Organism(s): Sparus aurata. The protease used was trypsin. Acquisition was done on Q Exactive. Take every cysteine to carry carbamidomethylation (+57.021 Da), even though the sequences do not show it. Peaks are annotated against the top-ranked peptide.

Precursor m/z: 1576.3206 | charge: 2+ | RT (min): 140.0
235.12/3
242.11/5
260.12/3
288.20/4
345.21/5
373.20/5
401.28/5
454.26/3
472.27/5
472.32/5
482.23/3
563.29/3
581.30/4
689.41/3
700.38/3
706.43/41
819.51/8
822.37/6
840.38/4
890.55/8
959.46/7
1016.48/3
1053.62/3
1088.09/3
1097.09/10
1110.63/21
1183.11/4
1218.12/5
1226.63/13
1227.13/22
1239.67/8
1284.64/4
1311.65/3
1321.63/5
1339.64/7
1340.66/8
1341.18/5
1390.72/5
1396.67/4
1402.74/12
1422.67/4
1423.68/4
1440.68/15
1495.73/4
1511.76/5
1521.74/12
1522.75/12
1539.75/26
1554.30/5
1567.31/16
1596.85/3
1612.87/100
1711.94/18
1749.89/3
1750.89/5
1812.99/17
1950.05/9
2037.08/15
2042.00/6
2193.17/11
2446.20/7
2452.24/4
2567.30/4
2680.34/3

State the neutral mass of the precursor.
The m/z less the proton mass (1.00728), all multiplied by 2, is 3150.627 Da.

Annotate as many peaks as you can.
235.12 is internal PH, 242.11 is b3-H2O, 260.12 is b3, 288.20 is y2, 345.21 is a4, 373.20 is b4, 401.28 is y3, 454.26 is b5-H2O, 472.27 is b5, 472.32 is y4, 689.41 is y6-NH3, 700.38 is b7, 706.43 is y6, 819.51 is y7, 890.55 is y8, 959.46 is b10, 1016.48 is b11, 1053.62 is y9, 1088.09 is y20-H2O 2+, 1097.09 is y20 2+, 1110.63 is y10, 1183.11 is y22 2+, 1218.12 is y23-NH3 2+, 1226.63 is y23 2+, 1227.13 is y23 2+ iso1, 1239.67 is y11, 1311.65 is a14, 1321.63 is b14-H2O, 1339.64 is b14, 1340.66 is b26 2+, 1402.74 is y12, 1422.67 is b15-H2O, 1423.68 is b15-H2O iso1, 1440.68 is b15, 1511.76 is a16, 1521.74 is b16-H2O, 1522.75 is b16-H2O iso1, 1539.75 is b16, 1567.31 is prec-H2O 2+, 1612.87 is y14, 1711.94 is y15, 1749.89 is b18, 1750.89 is b18 iso1, 1812.99 is y16, 1950.05 is y17, 2037.08 is y18, 2042.00 is b20, 2193.17 is y20, 2446.20 is b24, 2452.24 is y23

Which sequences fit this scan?
TTGIVLDSGDGVSHTVPIYEGYALPHAILR, 0.99

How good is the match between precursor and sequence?
The expected m/z is 1576.3248, making the error -2.6 ppm.